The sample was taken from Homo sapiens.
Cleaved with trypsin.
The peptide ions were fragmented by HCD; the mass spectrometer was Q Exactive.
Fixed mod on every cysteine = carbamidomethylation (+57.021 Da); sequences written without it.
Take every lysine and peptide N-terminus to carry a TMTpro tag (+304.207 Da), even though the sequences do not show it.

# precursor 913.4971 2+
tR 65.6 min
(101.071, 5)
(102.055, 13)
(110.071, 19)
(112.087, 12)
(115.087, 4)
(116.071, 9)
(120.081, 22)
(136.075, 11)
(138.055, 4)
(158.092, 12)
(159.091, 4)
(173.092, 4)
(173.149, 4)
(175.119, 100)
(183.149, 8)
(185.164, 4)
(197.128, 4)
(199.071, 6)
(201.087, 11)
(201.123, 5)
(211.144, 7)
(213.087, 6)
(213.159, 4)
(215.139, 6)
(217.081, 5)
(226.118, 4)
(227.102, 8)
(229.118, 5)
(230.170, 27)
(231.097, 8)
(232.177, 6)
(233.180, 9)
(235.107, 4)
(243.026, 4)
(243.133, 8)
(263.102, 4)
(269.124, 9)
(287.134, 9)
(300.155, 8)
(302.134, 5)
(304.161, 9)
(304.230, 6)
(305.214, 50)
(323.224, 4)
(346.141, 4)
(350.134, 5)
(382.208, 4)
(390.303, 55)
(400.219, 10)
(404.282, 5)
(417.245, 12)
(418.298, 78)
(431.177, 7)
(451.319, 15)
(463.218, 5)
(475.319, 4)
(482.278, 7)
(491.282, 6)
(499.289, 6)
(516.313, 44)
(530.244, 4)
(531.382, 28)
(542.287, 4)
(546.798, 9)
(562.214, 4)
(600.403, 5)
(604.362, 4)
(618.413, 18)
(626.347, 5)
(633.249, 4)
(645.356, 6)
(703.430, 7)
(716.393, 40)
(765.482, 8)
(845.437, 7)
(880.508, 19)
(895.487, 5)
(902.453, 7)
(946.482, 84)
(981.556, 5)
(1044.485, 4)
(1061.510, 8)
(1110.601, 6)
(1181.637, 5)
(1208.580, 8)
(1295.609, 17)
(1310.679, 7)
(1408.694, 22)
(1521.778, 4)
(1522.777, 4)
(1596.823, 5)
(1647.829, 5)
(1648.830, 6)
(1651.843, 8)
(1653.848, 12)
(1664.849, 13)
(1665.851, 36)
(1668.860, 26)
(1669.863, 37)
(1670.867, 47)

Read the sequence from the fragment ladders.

Charge 2+ and m/z 913.4971 put the neutral mass of the precursor at 1824.980 Da.

The y-ion series, read from the C-terminus, with a start of 19.018 (water plus a proton):
y1 175.119: +156.101 = R
y2 304.161: +129.042 = E
y3 417.245: +113.084 = L/I
y4 516.313: +99.068 = V
y5 645.356: +129.043 = E
y6 716.393: +71.037 = A
y7 845.437: +129.044 = E
y8 946.482: +101.045 = T
y9 1061.510: +115.028 = D
y10 1208.580: +147.070 = F
y11 1295.609: +87.029 = S
y12 1408.694: +113.085 = L/I
From the last y ion to the whole peptide (MH+): 417.29 = L/I with the terminal +304.21

In the b series, reading runs from the N-terminus and begins at a proton (1.007):
b1 418.298: +417.291 = L/I with the terminal +304.21
b2 531.382: +113.084 = L/I
b3 618.413: +87.031 = S
b4 765.482: +147.069 = F
b5 880.508: +115.026 = D
b6 981.556: +101.048 = T
b7 1110.601: +129.045 = E
b8 1181.637: +71.036 = A
b9 1310.679: +129.042 = E

Matched to ILSFDTEAEVLER, 1824.979 Da calc. Telling L from I takes more than these masses.

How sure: firm, 99%
Identified fragments: y1 at 175.119; y2 at 304.161; y3 at 417.245; y4 at 516.313; y5 at 645.356; y6 at 716.393; y7 at 845.437; y8 at 946.482; y9 at 1061.510; y10 at 1208.580; y11 at 1295.609; y12 at 1408.694; b1 at 418.298; b2 at 531.382; b3 at 618.413; b4 at 765.482; b5 at 880.508; b6 at 981.556; b7 at 1110.601; b8 at 1181.637; b9 at 1310.679; y1-NH3 at 158.092; y2-NH3 at 287.134; y3-NH3 at 400.219; y4-NH3 at 499.289; y9-NH3 at 1044.485; b3-H2O at 600.403; a1 at 390.303; internal-EA-CO at 173.092; internal-VL-CO at 185.164; internal-DT-H2O at 199.071; internal-EA at 201.087; internal-LS at 201.123; internal-TE-H2O at 213.087; internal-VL at 213.159; internal-LE-CO at 215.139; internal-DT at 217.081; internal-EV at 229.118; internal-TE at 231.097; internal-SF at 235.107; internal-LE at 243.133; internal-FD at 263.102; internal-AEV at 300.155; internal-TEA at 302.134; internal-SFD at 350.134; internal-TEAE at 431.177; internal-LSFD at 463.218; immonium E at 102.055; immonium R-NH3 at 112.087; immonium F at 120.081; cleaved tag at 305.214